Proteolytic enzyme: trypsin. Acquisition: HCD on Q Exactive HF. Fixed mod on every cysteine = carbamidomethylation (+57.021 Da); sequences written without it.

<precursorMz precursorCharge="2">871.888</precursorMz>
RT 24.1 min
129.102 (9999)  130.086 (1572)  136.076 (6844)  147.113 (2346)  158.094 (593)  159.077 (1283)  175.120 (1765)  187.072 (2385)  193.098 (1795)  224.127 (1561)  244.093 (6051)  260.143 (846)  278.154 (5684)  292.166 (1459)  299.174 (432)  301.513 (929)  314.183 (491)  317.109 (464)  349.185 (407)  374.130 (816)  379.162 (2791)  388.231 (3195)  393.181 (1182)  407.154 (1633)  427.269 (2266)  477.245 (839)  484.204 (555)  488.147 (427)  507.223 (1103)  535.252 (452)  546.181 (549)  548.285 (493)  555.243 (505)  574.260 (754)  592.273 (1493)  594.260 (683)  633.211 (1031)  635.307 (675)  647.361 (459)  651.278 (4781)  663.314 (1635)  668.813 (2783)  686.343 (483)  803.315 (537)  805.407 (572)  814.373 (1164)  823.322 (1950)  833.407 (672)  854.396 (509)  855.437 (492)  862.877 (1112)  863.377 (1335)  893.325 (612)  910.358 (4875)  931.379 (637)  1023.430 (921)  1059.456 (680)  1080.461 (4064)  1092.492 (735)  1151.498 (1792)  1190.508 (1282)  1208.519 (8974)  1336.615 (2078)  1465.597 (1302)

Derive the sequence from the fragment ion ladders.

For the precursor at m/z 871.888 in charge state 2+, the neutral mass is 1741.761 Da.

y ladder, starting at 19.018 for water plus a proton, read from the C-terminus:
y1 147.113: +128.095 = K
y2 278.154: +131.041 = M
y3 393.181: +115.027 = D
y4 507.223: +114.042 = N
y5 594.260: +87.037 = S
y6 651.278: +57.018 = G
y8 823.322: +172.044 = a mass that would fit D + G
y9 910.358: +87.036 = S
y10 1023.430: +113.072 = L/I
y11 1080.461: +57.031 = G
y12 1151.498: +71.037 = A
y13 1208.519: +57.021 = G
y14 1336.615: +128.096 = K
Taking the last y ion from MH+ leaves 406.15 = unidentified residues

We read the b series from the N-terminus, starting from a proton (1.007):
b(n) 187.072: +186.065 = a mass that would fit W, or A + D, or E + G
b(n) 244.093: +57.021 = G
b(n) 407.154: +163.061 = Y
b(n) 535.252: +128.098 = K
b(n) 592.273: +57.021 = G
b(n) 663.314: +71.041 = A
b(n) 833.407: +170.093 = a mass that would fit A + V, or G + L/I
b(n) 1092.492: +259.085 = a mass that would fit C(+57.02) + V, or M + Q

Reading, N- to C-terminus: [186.065 Da]GYKGAGLS[172.044 Da]GSNDMK (unresolved stretches are given as masses). L stands for leucine or isoleucine, which have the same mass.

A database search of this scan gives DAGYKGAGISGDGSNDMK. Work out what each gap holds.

The gap of 186.065 is DA, calculated 186.064.
The gap of 172.044 is GD, calculated 172.048.
Whole peptide: calculated 1741.758 Da, measured 1741.761.

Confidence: 99%
Annotation:
- y(1), 147.113
- y(2), 278.154
- y(3), 393.181
- y(4), 507.223
- y(5), 594.260
- y(6), 651.278
- y(8), 823.322
- y(9), 910.358
- y(10), 1023.430
- y(11), 1080.461
- y(12), 1151.498
- y(13), 1208.519
- y(14), 1336.615
- y(14)^2, 668.813
- y(17)^2, 814.373
- b(2), 187.072
- b(3), 244.093
- b(4), 407.154
- b(5), 535.252
- b(6), 592.273
- b(7), 663.314
- b(9), 833.407
- b(12), 1092.492
- y(1)-H2O, 129.102
- y(1)-NH3, 130.086
- y(2)-H2O, 260.143
- y(9)-NH3, 893.325
- y(13)-H2O, 1190.508
- b(6)-H2O, 574.260
- a(2), 159.077
- a(4), 379.162
- prec-H2O^2, 862.877
- prec-NH3^2, 863.377
- int. YK, 292.166
- int. GAGI, 299.174
- int. KGAG, 314.183
- int. SND, 317.109
- int. GYK, 349.185
- int. DGSN, 374.130
- imm. Y, 136.076